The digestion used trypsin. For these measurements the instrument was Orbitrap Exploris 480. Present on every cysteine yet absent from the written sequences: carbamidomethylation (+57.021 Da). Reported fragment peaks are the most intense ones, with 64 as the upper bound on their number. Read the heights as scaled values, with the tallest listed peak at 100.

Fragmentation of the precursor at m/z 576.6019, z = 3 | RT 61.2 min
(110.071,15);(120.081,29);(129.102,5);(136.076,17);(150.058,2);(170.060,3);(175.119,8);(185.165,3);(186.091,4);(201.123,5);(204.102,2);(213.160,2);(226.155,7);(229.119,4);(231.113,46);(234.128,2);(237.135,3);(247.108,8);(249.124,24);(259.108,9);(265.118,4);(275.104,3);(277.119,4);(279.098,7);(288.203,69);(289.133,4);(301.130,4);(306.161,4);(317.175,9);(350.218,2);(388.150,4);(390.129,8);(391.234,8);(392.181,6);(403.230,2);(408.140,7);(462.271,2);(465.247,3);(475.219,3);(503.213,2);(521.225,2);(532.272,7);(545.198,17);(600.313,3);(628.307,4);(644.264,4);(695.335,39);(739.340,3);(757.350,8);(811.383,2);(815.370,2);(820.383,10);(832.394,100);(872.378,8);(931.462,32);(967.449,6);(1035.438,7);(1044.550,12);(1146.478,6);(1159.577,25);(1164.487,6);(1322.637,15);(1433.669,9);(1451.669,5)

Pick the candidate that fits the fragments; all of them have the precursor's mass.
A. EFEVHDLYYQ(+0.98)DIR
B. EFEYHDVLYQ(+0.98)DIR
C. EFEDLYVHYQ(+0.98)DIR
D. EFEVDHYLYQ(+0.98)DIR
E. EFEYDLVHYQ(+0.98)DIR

E, namely EFEYDLVHYQ(+0.98)DIR. Matched b and y ions per candidate: 8 for A, 9 for B, 10 for C, 8 for D and 12 for E.

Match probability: 99%
Assigned peaks:
110.071 → imm. H
120.081 → imm. F
136.076 → imm. Y
175.119 → y1
185.165 → LV-28 internal
201.123 → DL-28 internal
213.160 → LV internal
229.119 → DL internal
237.135 → VH internal
249.124 → a2
259.108 → b2-18
277.119 → b2
279.098 → YD internal
288.203 → y2
301.130 → HY internal
350.218 → LVH internal
388.150 → b3-18
390.129 → EYD-18 internal
392.181 → YDL internal
403.230 → y3
408.140 → EYD internal
465.247 → DLVH internal
521.225 → EYDL internal
532.272 → y4
545.198 → HYQ(+0.98)D internal
695.335 → y5
815.370 → y6-17
832.394 → y6
931.462 → y7
1044.550 → y8
1159.577 → y9
1322.637 → y10
1433.669 → y11-18
1451.669 → y11